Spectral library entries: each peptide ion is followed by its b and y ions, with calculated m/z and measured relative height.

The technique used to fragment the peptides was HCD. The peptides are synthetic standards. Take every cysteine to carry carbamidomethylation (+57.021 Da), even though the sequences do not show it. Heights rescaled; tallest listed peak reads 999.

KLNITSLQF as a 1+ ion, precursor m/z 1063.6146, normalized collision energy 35
166.086|351 (y1);
242.186|738 (b2);
294.145|351 (y2);
356.229|584 (b3);
407.229|81 (y3);
469.313|999 (b4);
494.261|207 (y4);
570.361|529 (b5);
657.393|641 (b6);
770.477|706 (b7)

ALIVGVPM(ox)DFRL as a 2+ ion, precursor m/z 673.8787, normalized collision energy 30
185.128|395 (b2);
288.203|18 (y2);
298.213|516 (b3);
397.281|67 (b4);
397.697|251 (y6(2+));
435.271|179 (y3);
447.231|19 (y7(2+));
454.302|184 (b5);
525.276|37 (y9(2+));
550.298|15 (y4);
553.371|50 (b6);
581.818|8 (y10(2+));
697.334|14 (y5);
794.387|999 (y6);
893.455|99 (y7);
950.476|636 (y8);
1049.545|336 (y9);
1162.629|62 (y10)

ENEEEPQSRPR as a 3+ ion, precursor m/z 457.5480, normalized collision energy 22
214.640|5 (y3(2+));
244.093|43 (b2);
258.156|22 (y4(2+));
272.172|16 (y2);
322.185|15 (y5(2+));
370.712|999 (y6(2+));
373.135|15 (b3);
435.233|607 (y7(2+));
499.754|545 (y8(2+));
564.276|442 (y9(2+));
621.297|42 (y10(2+));
631.221|2 (b5)

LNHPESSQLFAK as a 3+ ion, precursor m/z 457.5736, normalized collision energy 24
147.113|242 (y1);
183.100|4 (b3(2+));
183.113|46 (y3(2+));
218.150|293 (y2);
228.134|43 (b2);
239.655|69 (y4(2+));
296.148|167 (b5(2+));
303.684|46 (y5(2+));
339.664|110 (b6(2+));
347.200|60 (y6(2+));
365.193|331 (b3);
365.218|552 (y3);
383.180|69 (b7(2+));
390.716|23 (y7(2+));
447.209|127 (b8(2+));
462.246|11 (b4);
478.302|867 (y4);
503.764|321 (y9(2+));
572.293|134 (y10(2+));
577.285|23 (b10(2+));
591.289|162 (b5);
606.361|298 (y5);
629.315|999 (y11(2+));
678.321|149 (b6);
693.393|153 (y6);
765.353|105 (b7);
780.425|157 (y7);
893.411|154 (b8);
909.468|29 (y8);
1006.520|224 (y9)

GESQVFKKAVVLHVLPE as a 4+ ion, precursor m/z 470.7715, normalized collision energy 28
148.060|92 (y1);
187.071|105 (b2);
245.113|327 (y2);
274.103|16 (b3);
358.197|10 (y3);
402.162|14 (b4);
452.748|17 (b8(2+));
475.273|999 (b13(3+));
488.267|15 (b9(2+));
501.230|20 (b5);
508.296|644 (b14(3+));
537.801|13 (b10(2+));
545.991|295 (b15(3+));
587.335|15 (b11(2+));
594.325|16 (y5);
643.877|212 (b12(2+));
648.299|13 (b6);
712.406|952 (b13(2+));
761.941|366 (b14(2+));
818.483|53 (b15(2+))

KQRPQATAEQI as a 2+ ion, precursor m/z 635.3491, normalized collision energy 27
260.160|200 (y2);
413.262|121 (b3);
441.251|78 (b8(2+));
505.773|243 (b9(2+));
561.288|242 (y5);
569.802|999 (b10(2+));
881.495|155 (b8);
1010.538|479 (b9);
1141.596|74 (y10)

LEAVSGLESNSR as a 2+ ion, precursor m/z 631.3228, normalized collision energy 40
175.119|773 (y1);
243.134|999 (b2);
314.171|442 (b3);
463.226|176 (y4);
592.269|162 (y5);
705.353|101 (y6);
762.374|234 (y7);
849.406|693 (y8);
948.474|172 (y9);
1019.512|304 (y10);
1148.554|57 (y11)

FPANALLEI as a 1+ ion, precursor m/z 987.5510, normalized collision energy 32
245.128|330 (b2);
316.166|252 (b3);
374.229|41 (y3);
430.208|474 (b4);
501.246|999 (b5);
614.330|563 (b6);
727.414|193 (b7);
840.483|55 (y8);
856.456|164 (b8)